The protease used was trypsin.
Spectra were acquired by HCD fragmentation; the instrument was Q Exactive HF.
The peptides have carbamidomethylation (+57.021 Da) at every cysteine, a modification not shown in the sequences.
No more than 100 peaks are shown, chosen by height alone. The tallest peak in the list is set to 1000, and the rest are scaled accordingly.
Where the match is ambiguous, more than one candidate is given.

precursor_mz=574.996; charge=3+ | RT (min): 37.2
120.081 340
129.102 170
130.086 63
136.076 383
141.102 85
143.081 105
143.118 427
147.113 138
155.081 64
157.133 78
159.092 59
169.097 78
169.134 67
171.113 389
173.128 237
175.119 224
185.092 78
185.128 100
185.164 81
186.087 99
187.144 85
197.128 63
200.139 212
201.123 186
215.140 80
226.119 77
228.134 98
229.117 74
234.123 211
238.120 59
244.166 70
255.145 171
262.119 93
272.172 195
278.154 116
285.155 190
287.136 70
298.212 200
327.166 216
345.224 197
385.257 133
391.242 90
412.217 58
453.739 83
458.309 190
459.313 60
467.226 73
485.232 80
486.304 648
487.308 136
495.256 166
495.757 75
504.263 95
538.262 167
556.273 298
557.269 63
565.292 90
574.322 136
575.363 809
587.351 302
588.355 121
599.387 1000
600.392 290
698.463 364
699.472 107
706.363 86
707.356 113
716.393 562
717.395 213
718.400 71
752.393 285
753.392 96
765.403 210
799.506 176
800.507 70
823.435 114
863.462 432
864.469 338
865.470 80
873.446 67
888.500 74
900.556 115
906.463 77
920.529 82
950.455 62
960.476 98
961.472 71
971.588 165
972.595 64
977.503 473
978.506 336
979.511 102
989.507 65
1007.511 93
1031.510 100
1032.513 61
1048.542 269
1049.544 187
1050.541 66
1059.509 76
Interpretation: APQTSAPVATTVITIPR 0.99
PTMs: none
Formula: C76H131N21O24
Matched intensity: 32%
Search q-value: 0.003
Termini: one end was not made by the enzyme
Order taken from the database: A1-P2, Q3-S5, P7-V8
Assignments: a2 at 141.102; b2 at 169.097; y1 at 175.119; y2-NH3 at 255.145; y2 at 272.172; PQT internal at 327.166; y3 at 385.257; b5-H2O at 467.226; b5 at 485.232; y4 at 486.304; y4 M+1 at 487.308; b6-H2O at 538.262; b6 at 556.273; y5 at 599.387; y5 M+1 at 600.392; y6 at 698.463; y6 M+1 at 699.472; b8 at 752.393; b8 M+1 at 753.392; y7 at 799.506; y7 M+1 at 800.507; b9 at 823.435; y8 at 900.556; b10-H2O at 906.463; y9 at 971.588; y9 M+1 at 972.595; b11-H2O at 1007.511